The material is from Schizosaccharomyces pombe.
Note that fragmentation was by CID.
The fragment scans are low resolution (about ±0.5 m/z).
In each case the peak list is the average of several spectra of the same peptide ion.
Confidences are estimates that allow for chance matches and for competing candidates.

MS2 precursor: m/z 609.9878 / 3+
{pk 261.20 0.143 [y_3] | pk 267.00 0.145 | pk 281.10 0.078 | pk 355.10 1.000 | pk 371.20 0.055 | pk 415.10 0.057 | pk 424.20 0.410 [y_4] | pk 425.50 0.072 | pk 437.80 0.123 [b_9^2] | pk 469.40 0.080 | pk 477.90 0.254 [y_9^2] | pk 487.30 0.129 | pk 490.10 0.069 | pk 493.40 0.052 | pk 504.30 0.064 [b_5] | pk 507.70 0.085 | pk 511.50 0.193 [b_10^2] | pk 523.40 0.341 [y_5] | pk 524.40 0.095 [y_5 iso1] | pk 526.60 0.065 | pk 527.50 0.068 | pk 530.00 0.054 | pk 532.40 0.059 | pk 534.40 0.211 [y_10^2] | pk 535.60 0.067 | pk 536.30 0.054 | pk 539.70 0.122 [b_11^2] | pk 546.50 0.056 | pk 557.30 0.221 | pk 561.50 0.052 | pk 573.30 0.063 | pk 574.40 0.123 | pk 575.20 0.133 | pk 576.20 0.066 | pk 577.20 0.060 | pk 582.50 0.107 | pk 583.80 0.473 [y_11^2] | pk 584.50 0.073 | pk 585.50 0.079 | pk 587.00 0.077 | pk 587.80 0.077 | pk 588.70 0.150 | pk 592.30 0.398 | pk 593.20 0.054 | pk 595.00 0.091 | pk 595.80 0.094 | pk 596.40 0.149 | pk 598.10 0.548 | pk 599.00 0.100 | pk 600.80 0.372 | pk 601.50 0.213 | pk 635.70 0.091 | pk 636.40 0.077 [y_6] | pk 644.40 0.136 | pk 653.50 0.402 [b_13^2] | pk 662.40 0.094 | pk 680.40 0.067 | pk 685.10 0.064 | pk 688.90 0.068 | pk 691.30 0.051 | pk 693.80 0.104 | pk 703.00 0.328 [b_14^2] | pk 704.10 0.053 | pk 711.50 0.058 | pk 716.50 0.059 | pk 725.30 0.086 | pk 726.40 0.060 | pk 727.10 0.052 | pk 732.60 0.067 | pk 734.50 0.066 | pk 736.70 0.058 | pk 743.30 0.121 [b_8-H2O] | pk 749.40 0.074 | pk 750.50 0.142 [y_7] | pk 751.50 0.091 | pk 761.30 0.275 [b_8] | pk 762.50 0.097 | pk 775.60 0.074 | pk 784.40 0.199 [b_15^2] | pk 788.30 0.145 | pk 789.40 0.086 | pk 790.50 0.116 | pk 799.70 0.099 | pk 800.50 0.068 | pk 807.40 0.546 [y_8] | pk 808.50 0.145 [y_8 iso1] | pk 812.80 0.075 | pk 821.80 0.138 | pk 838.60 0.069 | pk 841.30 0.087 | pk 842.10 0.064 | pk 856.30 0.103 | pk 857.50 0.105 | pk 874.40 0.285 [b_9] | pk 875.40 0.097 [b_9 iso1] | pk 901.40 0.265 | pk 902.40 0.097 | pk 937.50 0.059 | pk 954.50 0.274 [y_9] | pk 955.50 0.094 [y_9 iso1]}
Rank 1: VSSTESAVIFGNIVYGGK
Confidence: high
Competing matches: none close
PTMs: none
Matched intensity: 38%
Organism: Schizosaccharomyces pombe
Order taken from the database: V1-E5, S6-A7, G16-K18